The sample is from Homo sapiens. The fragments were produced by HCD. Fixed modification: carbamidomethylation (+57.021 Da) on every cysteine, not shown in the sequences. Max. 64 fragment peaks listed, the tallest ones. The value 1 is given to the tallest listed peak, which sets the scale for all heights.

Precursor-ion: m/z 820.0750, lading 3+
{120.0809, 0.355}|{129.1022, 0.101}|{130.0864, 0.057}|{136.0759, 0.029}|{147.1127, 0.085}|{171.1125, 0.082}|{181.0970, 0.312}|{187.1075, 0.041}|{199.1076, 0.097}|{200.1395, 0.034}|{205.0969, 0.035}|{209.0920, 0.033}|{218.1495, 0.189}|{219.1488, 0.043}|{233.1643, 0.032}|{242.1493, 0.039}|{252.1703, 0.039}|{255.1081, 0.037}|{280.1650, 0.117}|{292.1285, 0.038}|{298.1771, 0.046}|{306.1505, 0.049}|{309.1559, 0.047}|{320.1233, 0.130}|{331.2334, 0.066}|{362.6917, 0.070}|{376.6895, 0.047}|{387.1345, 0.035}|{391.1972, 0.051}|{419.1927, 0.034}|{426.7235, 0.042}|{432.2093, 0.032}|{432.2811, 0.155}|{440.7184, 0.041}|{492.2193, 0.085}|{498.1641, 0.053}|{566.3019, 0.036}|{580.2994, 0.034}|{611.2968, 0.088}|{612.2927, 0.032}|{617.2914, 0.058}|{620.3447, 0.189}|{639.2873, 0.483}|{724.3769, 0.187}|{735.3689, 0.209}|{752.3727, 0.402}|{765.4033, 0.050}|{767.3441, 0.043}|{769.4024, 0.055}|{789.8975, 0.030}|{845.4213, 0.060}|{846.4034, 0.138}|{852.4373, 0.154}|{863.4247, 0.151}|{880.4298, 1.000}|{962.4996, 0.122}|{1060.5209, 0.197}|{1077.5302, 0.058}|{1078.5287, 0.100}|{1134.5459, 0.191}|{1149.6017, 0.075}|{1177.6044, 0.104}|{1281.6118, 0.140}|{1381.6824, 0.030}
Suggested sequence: DRGYFIQPTVFGDVQDGMTIAK
Match probability: 0.99
PTMs: none
Elemental formula: C110H168N28O34S
Explained intensity: 89%
Organism: Homo sapiens
Neutral mass: 2457.203 Da
Peak labels: 880.4298 [b7], 639.2873 [b5], 752.3727 [b6], 120.0809 [immonium F], 181.0970 [int(PT-H2O)], 735.3689 [y7], 1060.5209 [b9-H2O], 1134.5459 [y11], 218.1495 [y2], 620.3447 [y6], 724.3769 [a6], 432.2811 [y4], 852.4373 [a7], 863.4247 [y8], 1281.6118 [y12], 846.4034 [y8-NH3], 320.1233 [int(FGD)], 962.4996 [y9], 280.1650 [int(PTV-H2O)], 1177.6044 [b10], 129.1022 [y1-H2O], 1078.5287 [b9], 199.1076 [int(PT)], 611.2968 [a5], 492.2193 [b4], 147.1127 [y1], 171.1125 [int(PT-CO)], 1149.6017 [a10], 331.2334 [y3], 845.4213 [y8-H2O], 617.2914 [int(PTVFGD)], 1077.5302 [y10], 130.0864 [y1-NH3], 376.6895 [b6^2], 298.1771 [int(PTV)], 440.7184 [b7^2], 242.1493 [int(IQ)], 255.1081 [b2-NH3], 205.0969 [int(FG)], 419.1927 [int(VFGD)], 200.1395 [y2-H2O], 580.2994 [b10-H2O^2], 432.2093 [b7-NH3^2], 789.8975 [y15^2], 1381.6824 [b12], 136.0759 [immonium Y]